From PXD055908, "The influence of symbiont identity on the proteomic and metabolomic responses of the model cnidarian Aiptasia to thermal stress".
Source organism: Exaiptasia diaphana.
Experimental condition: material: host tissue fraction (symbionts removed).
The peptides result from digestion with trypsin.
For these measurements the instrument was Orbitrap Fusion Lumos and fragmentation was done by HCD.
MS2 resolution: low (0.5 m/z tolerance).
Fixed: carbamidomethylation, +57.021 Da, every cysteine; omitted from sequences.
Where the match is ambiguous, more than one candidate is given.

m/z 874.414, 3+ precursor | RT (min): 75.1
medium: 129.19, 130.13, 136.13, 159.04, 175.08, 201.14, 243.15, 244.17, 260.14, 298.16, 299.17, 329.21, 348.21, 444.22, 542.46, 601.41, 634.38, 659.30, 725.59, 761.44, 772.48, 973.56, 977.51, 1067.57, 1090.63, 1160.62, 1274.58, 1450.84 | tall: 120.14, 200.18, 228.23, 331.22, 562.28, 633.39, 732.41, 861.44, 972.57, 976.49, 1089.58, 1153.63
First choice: MQAITNICSTVQNALDEVASNGER
Match probability: 99%
Formula: C105H177N33O41S2
Bonds covered: 14 of 23
Measured neutral mass: 2620.220 Da
Fragment matches: 976.49: y9+, 1089.58: y10+, 633.39: y6+, 331.22: b3+, 562.28: y5+, 732.41: y7+, 861.44: y8+, 977.51: y9+ iso1, 772.48: b7+, 444.22: b4+, 1090.63: y10+ iso1, 260.14: b2+, 659.30: b6+, 175.08: y1+, 1160.62: y11+, 634.38: y6+ iso1, 1274.58: y12+, 243.15: b2-NH3+